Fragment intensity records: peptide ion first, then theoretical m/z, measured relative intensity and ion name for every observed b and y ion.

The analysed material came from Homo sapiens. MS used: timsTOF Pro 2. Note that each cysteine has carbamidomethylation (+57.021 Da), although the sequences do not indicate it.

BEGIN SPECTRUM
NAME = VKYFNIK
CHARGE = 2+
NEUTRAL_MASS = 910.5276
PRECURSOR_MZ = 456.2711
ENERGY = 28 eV
Peak m/z, I(rel), Ion
260.197, 56, y(2)
374.240, 15, y(3)
391.234, 53, b(3)
521.308, 44, y(4)
538.302, 64, b(4)
684.372, 95, y(5)
812.466, 100, y(6)
END SPECTRUM

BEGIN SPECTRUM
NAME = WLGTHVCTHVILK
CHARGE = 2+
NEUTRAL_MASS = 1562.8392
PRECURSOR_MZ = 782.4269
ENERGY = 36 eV
Peak m/z, I(rel), Ion
260.197, 100, y(2)
458.240, 39, b(4)
595.299, 80, b(5)
694.367, 43, b(6)
710.456, 48, y(6)
854.398, 65, b(7)
870.487, 49, y(7)
955.445, 57, b(8)
969.555, 59, y(8)
1092.504, 46, b(9)
1106.614, 21, y(9)
1191.573, 84, b(10)
1264.683, 33, y(11)
1377.767, 41, y(12)
1417.741, 63, b(12)
END SPECTRUM

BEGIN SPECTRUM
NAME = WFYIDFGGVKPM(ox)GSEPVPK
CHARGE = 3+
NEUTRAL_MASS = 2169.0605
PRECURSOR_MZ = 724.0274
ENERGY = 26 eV
Peak m/z, I(rel), Ion
244.166, 37, y(2)
334.155, 37, b(2)
440.287, 12, y(4)
479.239, 45, y(9)^2
497.218, 24, b(3)
610.302, 28, b(4)
649.842, 32, y(13)^2
723.376, 42, y(14)^2
725.329, 17, b(5)
780.890, 54, y(15)^2
837.432, 40, y(16)^2
872.398, 53, b(6)
918.964, 100, y(17)^2
957.471, 23, y(9)
986.441, 22, b(8)
992.498, 41, y(18)^2
END SPECTRUM

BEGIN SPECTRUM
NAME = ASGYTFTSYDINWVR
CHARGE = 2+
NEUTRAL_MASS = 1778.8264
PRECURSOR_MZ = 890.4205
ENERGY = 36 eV
Peak m/z, I(rel), Ion
460.267, 85, y(3)
480.209, 89, b(5)
574.310, 61, y(4)
687.394, 55, y(5)
802.421, 45, y(6)
965.484, 100, y(7)
978.420, 48, b(9)
1052.516, 68, y(8)
1153.564, 61, y(9)
1300.632, 50, y(10)
END SPECTRUM

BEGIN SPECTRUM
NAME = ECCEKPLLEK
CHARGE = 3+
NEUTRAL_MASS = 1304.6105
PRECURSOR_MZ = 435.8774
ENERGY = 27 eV
Peak m/z, I(rel), Ion
276.155, 58, y(2)
290.081, 51, b(2)
300.192, 58, y(5)^2
389.239, 53, y(3)
502.324, 40, y(4)
508.776, 87, y(8)^2
588.791, 60, y(9)^2
599.376, 100, y(5)
727.471, 46, y(6)
END SPECTRUM